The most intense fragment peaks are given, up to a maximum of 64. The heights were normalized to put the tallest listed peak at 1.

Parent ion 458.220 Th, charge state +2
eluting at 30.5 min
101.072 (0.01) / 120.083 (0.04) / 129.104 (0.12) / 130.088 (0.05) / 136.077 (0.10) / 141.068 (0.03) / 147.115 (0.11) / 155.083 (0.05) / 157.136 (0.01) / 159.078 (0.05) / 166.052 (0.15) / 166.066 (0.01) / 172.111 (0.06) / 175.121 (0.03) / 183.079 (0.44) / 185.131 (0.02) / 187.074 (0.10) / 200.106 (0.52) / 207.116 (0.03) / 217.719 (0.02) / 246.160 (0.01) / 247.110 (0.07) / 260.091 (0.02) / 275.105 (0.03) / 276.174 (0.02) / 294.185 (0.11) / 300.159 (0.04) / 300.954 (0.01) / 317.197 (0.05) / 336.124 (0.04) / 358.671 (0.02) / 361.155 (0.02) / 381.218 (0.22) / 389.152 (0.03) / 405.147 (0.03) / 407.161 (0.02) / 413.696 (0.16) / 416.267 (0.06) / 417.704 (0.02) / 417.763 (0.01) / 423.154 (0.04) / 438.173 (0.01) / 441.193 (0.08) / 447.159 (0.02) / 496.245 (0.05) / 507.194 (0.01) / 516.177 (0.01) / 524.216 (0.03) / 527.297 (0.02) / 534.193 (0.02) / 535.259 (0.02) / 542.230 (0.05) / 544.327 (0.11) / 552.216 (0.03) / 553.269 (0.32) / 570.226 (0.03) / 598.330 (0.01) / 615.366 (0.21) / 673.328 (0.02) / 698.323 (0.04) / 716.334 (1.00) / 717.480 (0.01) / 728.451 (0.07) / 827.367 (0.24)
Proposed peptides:
1. AQYGDSFK (very strong, 99%)
Modifications: none | Monoisotopic mass: 914.4134 Da | Explained intensity: 70% | Backbone bonds with an ion: 6 of 7 | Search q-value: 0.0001 | Measured neutral mass: 914.425 Da | Residues whose order the peaks leave open: A1-Q2
Annotation: Q immonium = 101.072, F immonium = 120.083, y1-H2O = 129.104, y1-NH3 = 130.088, Y immonium = 136.077, y1 = 147.115, a2 = 172.111, b2-NH3 = 183.079, b2 = 200.106, GDS internal = 260.091, y2-H2O = 276.174, y2 = 294.185, YGD internal = 336.124, y6^2+ = 358.671, y3 = 381.218, GDSF internal = 407.161, y7-H2O^2+ = 413.696, YGDS internal = 423.154, y4 = 496.245, y5-H2O = 535.259, y5 = 553.269, y6-H2O = 698.323, y6 = 716.334, y7-NH3 = 827.367
Likely interfering peptide: GEIAQVAAR (2+, m/z 457.76): y1 = 175.121, b2 = 187.074, y2 = 246.160, b3 = 300.159, y3 = 317.197, y4 = 416.267, y5 = 544.327, b6 = 598.330, y6 = 615.366, y7 = 728.451

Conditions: Experimental condition: material: bacterial cells; medium: meat simulation medium; time: exponential growth phase. The peptides come from proteins digested with trypsin. Setup: Q Exactive HF-X, HCD.